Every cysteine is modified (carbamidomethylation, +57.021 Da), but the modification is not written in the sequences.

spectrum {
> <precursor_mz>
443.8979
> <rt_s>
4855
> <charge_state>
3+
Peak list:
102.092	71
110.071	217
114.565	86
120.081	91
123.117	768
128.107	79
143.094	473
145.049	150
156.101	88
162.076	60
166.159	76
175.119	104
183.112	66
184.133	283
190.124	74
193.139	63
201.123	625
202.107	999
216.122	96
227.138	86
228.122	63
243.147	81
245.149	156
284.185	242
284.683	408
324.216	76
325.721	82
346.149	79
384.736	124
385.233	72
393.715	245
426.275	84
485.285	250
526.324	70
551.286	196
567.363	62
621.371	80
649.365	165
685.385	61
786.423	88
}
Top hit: DLDSLHS[Formyl]FVLR
ID confidence: very weak
Neutral mass: 1328.672 Da
Peak identities:
- 110.071: immonium H
- 120.081: immonium F
- 175.119: y1
- 201.123: a2
- 393.715: y6++
- 551.286: y9++
- 649.365: y5
- 786.423: y6

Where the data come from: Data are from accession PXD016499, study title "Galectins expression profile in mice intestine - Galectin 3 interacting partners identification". This sample is of Mus musculus origin. Experimental condition: strain: C57BL/6; material: jejunum enterocytes. Protease used: trypsin. The method of fragmentation was HCD.